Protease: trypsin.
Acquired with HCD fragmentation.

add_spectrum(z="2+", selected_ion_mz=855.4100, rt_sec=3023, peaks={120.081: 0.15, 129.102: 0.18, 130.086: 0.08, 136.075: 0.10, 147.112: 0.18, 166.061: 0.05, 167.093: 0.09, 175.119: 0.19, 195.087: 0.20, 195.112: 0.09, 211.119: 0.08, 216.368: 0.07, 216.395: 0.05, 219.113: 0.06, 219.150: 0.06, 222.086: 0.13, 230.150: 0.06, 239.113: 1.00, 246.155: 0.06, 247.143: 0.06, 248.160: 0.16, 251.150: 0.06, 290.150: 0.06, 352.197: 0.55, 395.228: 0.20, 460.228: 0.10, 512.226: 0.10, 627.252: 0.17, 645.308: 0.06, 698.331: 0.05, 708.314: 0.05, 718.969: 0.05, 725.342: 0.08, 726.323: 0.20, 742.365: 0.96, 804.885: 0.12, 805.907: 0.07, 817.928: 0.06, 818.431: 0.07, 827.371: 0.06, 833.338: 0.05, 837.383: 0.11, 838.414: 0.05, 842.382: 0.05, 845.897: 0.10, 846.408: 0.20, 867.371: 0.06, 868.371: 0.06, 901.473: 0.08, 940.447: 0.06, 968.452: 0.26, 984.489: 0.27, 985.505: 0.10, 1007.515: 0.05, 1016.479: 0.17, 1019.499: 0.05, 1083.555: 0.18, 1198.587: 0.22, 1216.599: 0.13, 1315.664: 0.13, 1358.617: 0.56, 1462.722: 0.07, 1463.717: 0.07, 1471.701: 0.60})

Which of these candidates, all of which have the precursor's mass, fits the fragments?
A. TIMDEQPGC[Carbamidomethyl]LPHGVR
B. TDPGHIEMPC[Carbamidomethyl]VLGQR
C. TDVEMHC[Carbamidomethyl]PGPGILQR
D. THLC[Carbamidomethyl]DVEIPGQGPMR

Final answer: D, THLC[Carbamidomethyl]DVEIPGQGPMR.

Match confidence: very strong, 99%
Annotation: 175.12 = y1 +R, 460.23 = y4 +GPM, 645.31 = y6 +GQ, 742.37 = y7 +P, 984.49 = y9 +EI, 1083.56 = y10 +V, 1198.59 = y11 +D, 1358.62 = y12 +C[Carbamidomethyl], 1471.70 = y13 +L, 804.89 = y14 2+ +H, 239.11 = b2 +TH, 352.20 = b3 +L, 512.23 = b4 +C[Carbamidomethyl], 627.25 = b5 +D, 726.32 = b6 +V, 968.45 = b8 +EI, 725.34 = y7-NH3, 838.41 = y8-NH3, 708.31 = b6-H2O, 211.12 = a2, 698.33 = a6, 940.45 = a8, 846.41 = p-H2O 2+, 251.15 = HL internal